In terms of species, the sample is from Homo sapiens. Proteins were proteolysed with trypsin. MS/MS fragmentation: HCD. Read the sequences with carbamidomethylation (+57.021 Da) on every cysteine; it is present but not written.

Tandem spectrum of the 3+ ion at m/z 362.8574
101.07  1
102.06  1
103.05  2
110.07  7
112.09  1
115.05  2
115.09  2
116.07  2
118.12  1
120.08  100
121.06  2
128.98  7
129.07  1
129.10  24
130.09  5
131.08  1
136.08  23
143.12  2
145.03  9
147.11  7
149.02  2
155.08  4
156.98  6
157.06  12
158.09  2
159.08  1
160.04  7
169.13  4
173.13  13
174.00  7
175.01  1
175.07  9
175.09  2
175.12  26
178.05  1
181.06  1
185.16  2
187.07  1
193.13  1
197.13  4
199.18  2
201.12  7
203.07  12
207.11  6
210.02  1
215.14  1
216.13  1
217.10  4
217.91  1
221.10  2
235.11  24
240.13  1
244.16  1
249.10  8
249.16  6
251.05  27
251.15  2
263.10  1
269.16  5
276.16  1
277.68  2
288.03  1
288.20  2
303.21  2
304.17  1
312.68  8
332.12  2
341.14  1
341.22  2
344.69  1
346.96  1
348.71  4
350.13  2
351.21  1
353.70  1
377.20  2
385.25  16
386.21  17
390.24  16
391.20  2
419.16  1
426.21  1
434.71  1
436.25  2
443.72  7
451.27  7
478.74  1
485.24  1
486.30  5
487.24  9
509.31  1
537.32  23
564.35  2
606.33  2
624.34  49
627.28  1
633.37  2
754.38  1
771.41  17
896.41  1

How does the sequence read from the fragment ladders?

Given a precursor m/z of 362.8574 and a charge of 3+, the neutral mass equals 1085.550 Da.

Stepping through the y ions from the C-terminus, beginning from water plus a proton (19.018):
y1 175.12: +156.10 = R
y2 303.21: +128.09 = K
y3 390.24: +87.03 = S
y4 537.32: +147.08 = F
y5 624.34: +87.02 = S
y6 771.41: +147.07 = F
From the end of the y ladder to the whole peptide (MH+): 315.15 = an unassigned stretch

Together the steps give <gap 315.15>FSFSKR, with each open stretch written as its mass.

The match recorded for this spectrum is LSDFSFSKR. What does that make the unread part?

315.15: LSD, 315.143 by calculation
The peptide's calculated mass is 1085.551 Da.

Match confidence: 0.99
Ion assignments:
112.09 R-NH3 immonium
120.08 F immonium
158.09 y_1-NH3+
173.13 a_2+
175.07 SD-CO internal
175.12 y_1+
201.12 b_2+
203.07 SD internal
207.11 FS-CO internal
216.13 SK internal
217.10 FS-H2O internal
235.11 FS internal
263.10 DF internal
269.16 y_4++
303.21 y_2+
312.68 y_5++
332.12 SDF-H2O internal
350.13 SDF internal
377.20 y_6-H2O++
386.21 y_6++
390.24 y_3+
443.72 y_7++
487.24 y_8++
537.32 y_4+
606.33 y_5-H2O+
624.34 y_5+
754.38 y_6-NH3+
771.41 y_6+